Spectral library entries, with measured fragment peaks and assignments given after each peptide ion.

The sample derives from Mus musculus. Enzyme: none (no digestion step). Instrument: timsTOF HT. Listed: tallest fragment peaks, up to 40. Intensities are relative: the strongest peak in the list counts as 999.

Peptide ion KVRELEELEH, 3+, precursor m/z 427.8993
```text
- 267.105 139 y2-18
- 274.621 70
- 285.118 106 y2
- 333.048 63
- 355.709 81
- 367.245 65 b3-17
- 412.081 63
- 416.219 78
- 422.222 787 prec-17^3
- 422.890 87
- 434.235 130 b7-17^2
- 442.747 73 b7^2
- 454.318 74
- 466.254 68
- 468.270 76
- 476.598 79
- 489.326 82
- 490.772 78 b8-17^2
- 509.237 167 y4-18
- 513.315 149 b4
- 525.291 80
- 527.763 231 y8^2
- 551.806 64
- 555.262 71
- 568.291 83 y9-18^2
- 568.795 122
- 577.296 999 y9^2
- 577.810 85
- 609.381 71 b5-17
- 621.268 82
- 627.343 88
- 638.275 112 y5-18
- 656.285 87 y5
- 658.337 78
- 756.393 130
- 867.467 90 b7-17
- 884.476 85 b7
- 899.458 114
- 970.524 82
- 998.518 168
```
Estimated confidence: 0.99

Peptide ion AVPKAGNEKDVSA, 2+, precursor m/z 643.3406
```text
- 226.152 30
- 411.707 20
- 420.711 59
- 456.252 70
- 467.301 36 b5
- 470.249 175
- 470.264 15
- 491.752 15
- 500.246 18
- 504.759 51
- 506.269 63
- 509.763 46 y10^2
- 510.258 15
- 513.764 188
- 519.281 29 y5
- 522.769 23
- 524.320 17 b6
- 541.304 77
- 549.282 64 y11-18^2
- 549.779 71 y11-17^2
- 555.301 47 b11^2
- 558.288 999 y11^2
- 558.305 16
- 597.302 19 int. PKAGNE
- 598.816 16 b12^2
- 599.317 30 y12-17^2
- 607.821 34 y12^2
- 608.326 36 y12^2 isotope
- 634.333 27 prec-18^2
- 714.342 43
- 725.399 71
- 726.391 26
- 762.367 19 y7
- 767.399 18 b8
- 801.368 15 y8-18
- 819.387 42 y8
- 890.422 118 y9
- 939.491 47
- 1026.522 15
- 1115.571 93 y11
```
Estimated confidence: 0.99

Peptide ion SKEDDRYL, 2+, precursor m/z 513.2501
```text
- 216.137 35 b2
- 268.130 23
- 277.149 21
- 286.140 43
- 310.148 22
- 345.173 79 b3
- 358.159 19
- 366.174 26 b6^2
- 381.689 24
- 411.674 19
- 413.189 40
- 434.205 37
- 438.692 21 b7-18^2
- 448.706 32
- 451.266 112 y3
- 452.214 30
- 456.705 60
- 460.203 27 b4
- 461.222 34 y7-17^2
- 469.733 269 y7^2
- 474.723 32
- 475.231 21
- 487.726 23
- 499.176 21
- 504.233 29
- 504.252 50 prec-18^2
- 504.746 61
- 516.206 64 int. EDDR
- 566.296 293 y4
- 664.297 24 y5-17
- 679.272 33
- 681.320 477 y5
- 697.285 71
- 697.300 27
- 731.339 28 b6
- 792.356 57 y6-18
- 809.428 18
- 810.362 999 y6
- 810.391 23
- 938.460 30 y7
```
Estimated confidence: 0.99